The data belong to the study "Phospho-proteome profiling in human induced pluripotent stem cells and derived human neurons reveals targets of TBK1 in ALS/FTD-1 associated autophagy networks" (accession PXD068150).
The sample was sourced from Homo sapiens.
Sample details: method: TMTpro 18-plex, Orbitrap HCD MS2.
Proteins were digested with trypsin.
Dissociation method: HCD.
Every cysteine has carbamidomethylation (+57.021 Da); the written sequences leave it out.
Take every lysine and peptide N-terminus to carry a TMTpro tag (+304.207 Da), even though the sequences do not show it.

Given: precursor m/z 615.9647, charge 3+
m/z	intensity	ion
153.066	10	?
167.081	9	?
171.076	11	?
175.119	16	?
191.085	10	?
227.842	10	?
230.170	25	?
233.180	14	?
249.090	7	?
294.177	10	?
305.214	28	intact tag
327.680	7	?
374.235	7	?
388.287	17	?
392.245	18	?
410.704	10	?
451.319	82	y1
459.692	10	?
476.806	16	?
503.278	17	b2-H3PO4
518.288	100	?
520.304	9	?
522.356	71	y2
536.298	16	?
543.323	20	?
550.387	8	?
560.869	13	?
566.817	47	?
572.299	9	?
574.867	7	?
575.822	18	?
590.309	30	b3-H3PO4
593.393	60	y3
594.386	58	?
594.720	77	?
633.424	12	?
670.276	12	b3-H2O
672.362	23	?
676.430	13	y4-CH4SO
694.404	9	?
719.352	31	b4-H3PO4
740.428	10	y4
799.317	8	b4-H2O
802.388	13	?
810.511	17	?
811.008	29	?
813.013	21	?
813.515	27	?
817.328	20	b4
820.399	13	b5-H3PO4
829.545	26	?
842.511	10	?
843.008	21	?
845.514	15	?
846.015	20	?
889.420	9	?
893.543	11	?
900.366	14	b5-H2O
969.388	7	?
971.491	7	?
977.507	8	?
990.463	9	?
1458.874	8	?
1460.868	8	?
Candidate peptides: {"S(ph)ESETSTM(ox)AAK": "70%", "SES(ph)ETSTM(ox)AAK": "25%"}
Protein match: Protein ARK2N (ARK2N, Q96B23)
Taxon: Homo sapiens